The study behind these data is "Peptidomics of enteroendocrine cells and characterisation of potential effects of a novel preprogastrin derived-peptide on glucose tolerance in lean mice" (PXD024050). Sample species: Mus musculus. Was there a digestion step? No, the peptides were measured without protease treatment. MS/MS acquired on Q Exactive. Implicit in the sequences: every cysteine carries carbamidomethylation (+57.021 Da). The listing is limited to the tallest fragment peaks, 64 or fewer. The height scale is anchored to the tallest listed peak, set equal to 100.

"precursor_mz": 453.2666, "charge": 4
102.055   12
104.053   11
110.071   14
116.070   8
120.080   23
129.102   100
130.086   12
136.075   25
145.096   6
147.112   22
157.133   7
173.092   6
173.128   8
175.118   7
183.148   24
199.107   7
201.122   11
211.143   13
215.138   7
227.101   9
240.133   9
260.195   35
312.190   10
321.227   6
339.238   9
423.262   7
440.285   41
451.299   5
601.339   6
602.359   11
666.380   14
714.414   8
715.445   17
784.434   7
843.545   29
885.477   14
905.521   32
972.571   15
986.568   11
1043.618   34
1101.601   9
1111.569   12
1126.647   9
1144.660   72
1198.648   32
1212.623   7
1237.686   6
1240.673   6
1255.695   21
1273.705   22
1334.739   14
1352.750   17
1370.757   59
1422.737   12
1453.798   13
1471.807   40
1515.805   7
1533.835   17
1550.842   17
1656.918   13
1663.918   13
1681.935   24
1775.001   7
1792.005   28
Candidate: KPITPETAEKLARDLK
Confidence in the match: very high
Modifications: none; Elemental formula: C80H140N22O25; Monoisotopic mass: 1809.0360 Da; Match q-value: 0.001; Organism: Mus musculus
Annotated peaks: 129.102 [y1-H2O] | 1144.660 [y10] | 1370.757 [y12] | 440.285 [b4] | 1471.807 [y13] | 260.195 [y2] | 1043.618 [y9] | 905.521 [precursor 2+] | 843.545 [y7] | 183.148 [internal PI-CO] | 1681.935 [y15] | 147.112 [y1] | 1273.705 [y11] | 1255.695 [y11-H2O] | 1352.750 [y12-H2O] | 715.445 [y6] | 1533.835 [b14-NH3] | 1550.842 [b14] | 972.571 [y8] | 666.380 [b6] | 1453.798 [y13-H2O] | 211.143 [internal PI] | 1663.918 [b15] | 102.055 [Imm-E] | 130.086 [y1-NH3] | 602.359 [y5] | 312.190 [internal PIT] | 227.101 [internal PE] | 339.238 [b3] | 1126.647 [y10-H2O] | 199.107 [internal TP] | 215.138 [internal IT] | 784.434 [y14-NH3 2+] | 423.262 [b4-NH3] | 173.092 [internal TA] | 145.096 [internal TA-CO] | 321.227 [b3-H2O]